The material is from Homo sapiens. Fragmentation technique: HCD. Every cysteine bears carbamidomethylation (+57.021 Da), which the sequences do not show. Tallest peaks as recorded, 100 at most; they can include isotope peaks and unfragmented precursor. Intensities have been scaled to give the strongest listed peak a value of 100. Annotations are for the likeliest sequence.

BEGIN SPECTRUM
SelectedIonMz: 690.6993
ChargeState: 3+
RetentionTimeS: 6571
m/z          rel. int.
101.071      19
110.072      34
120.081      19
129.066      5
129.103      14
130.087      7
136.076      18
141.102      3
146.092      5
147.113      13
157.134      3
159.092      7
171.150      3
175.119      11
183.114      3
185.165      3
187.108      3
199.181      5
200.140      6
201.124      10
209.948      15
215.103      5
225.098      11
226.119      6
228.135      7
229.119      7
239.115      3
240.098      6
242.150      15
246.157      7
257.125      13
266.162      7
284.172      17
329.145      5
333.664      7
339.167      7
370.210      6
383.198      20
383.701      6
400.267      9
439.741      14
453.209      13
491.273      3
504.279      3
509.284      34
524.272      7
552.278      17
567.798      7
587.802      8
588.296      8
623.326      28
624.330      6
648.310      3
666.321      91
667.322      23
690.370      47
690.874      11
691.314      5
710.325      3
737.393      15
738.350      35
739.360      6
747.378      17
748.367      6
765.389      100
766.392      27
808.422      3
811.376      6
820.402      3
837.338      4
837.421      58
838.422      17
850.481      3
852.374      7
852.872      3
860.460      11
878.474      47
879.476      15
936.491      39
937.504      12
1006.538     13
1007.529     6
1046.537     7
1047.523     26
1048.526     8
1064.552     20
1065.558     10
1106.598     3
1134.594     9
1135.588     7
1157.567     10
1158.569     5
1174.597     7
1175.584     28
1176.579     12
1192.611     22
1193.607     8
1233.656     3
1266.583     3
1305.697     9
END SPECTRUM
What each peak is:
  147.113 y1 +K
  284.172 y2 +H
  509.284 y4 +PQ
  623.326 y5 +N
  738.350 y6 +D
  837.421 y7 +V
  936.491 y8 +V
  1064.552 y9 +Q
  1192.611 y10 +Q
  1305.697 y11 +I
  225.098 b2 +HS
  453.209 b4 +LD
  552.278 b5 +V
  666.321 b6 +N
  333.664 b6++
  765.389 b7 +V
  383.198 b7++
  878.474 b8 +I
  439.741 b8++
  1006.538 b9 +Q
  1134.594 b10 +Q
  567.798 b10++
  1233.656 b11 +V
  129.103 y1-H2O
  130.087 y1-NH3
  266.162 y2-H2O
  491.273 y4-H2O
  820.402 y7-NH3
  1046.537 y9-H2O
  1047.523 y9-NH3
  1174.597 y10-H2O
  1175.584 y10-NH3
  587.802 y10-H2O++
  588.296 y10-NH3++
  648.310 b6-H2O
  747.378 b7-H2O
  748.367 b7-NH3
  860.460 b8-H2O
  737.393 a7
  850.481 a8
  1106.598 a10
  183.114 internal SL-H2O
  187.108 internal DV-CO
  200.140 internal QV-CO
  201.124 internal SL
  215.103 internal DV
  226.119 internal PQ
  228.135 internal QV
  229.119 internal LD
  242.150 internal IQ
  257.125 internal QQ
  329.145 internal DVN
  370.210 internal IQQ
  101.071 Q immonium
  110.072 H immonium
  383.701 b7++ M+1
  624.330 y5 M+1
  667.322 b6 M+1
  739.360 y6 M+1
  766.392 b7 M+1
  838.422 y7 M+1
  879.476 b8 M+1
  1048.526 y9-NH3 M+1
  1065.558 y9 M+1
  1135.588 b10 M+1
  1176.579 y10-NH3 M+1
  1193.607 y10 M+1
Putative IDs:
#1 HSLDVNVIQQVVDNPQHK (99%)
Modifications: none | Formula: C89H144N28O29 | Mass error: +5.1 ppm | Bonds covered: 14 of 17 | From protein: BPI fold-containing family A member 2 (BPIFA2, Q96DR5) | Location: 225-242 | Organism: Homo sapiens